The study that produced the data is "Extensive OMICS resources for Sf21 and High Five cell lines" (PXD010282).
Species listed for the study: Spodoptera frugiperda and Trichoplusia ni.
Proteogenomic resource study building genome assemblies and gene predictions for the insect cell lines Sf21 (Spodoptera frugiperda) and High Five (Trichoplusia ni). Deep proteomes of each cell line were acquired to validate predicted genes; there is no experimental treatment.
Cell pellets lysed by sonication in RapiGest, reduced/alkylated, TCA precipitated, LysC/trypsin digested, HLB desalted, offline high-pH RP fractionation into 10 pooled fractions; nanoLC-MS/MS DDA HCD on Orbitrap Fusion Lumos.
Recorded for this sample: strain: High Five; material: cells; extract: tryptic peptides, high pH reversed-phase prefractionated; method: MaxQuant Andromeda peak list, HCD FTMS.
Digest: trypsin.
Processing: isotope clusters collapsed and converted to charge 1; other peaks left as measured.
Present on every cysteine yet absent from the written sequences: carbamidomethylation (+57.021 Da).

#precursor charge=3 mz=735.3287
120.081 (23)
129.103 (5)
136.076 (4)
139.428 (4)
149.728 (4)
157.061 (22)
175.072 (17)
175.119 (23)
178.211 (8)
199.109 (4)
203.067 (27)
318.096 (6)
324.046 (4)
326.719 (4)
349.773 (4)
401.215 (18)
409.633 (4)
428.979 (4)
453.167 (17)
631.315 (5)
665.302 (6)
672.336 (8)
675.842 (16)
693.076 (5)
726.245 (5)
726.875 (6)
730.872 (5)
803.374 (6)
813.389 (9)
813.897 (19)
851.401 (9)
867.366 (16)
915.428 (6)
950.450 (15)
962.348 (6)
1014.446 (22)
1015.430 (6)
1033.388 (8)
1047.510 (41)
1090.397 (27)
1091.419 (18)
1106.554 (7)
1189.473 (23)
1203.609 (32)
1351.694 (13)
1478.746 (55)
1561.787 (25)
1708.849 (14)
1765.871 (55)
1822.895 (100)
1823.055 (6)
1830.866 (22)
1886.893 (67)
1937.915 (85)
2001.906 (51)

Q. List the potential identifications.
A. SDDGGFM[Oxidation]QFRPVGYTEPER
Match confidence: confident

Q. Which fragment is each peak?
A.
* 120.081 = immonium F
* 136.076 = immonium Y
* 175.072 = a2
* 175.119 = y1
* 203.067 = b2
* 318.096 = b3
* 401.215 = y3
* 631.315 = y5
* 675.842 = y11²⁺
* 726.245 = b7
* 730.872 = y12-H2O²⁺
* 813.389 = y13²⁺
* 851.401 = y7
* 915.428 = y15²⁺
* 950.450 = y8
* 1015.430 = b18²⁺
* 1047.510 = y9
* 1203.609 = y10
* 1478.746 = y12
* 1708.849 = y14-CH4SO
* 1765.871 = y15-CH4SO
* 1822.895 = y16-CH4SO
* 1886.893 = y16
* 1937.915 = y17-CH4SO
* 2001.906 = y17

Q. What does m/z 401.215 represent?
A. Ion: y3. m/z: 401.215. Corresponds to the last 3 residues (PER), charge 1+.

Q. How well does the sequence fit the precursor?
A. Error +0.1 ppm vs. calculated m/z 735.3286.

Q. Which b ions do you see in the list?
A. b2, b3, b7 and b18.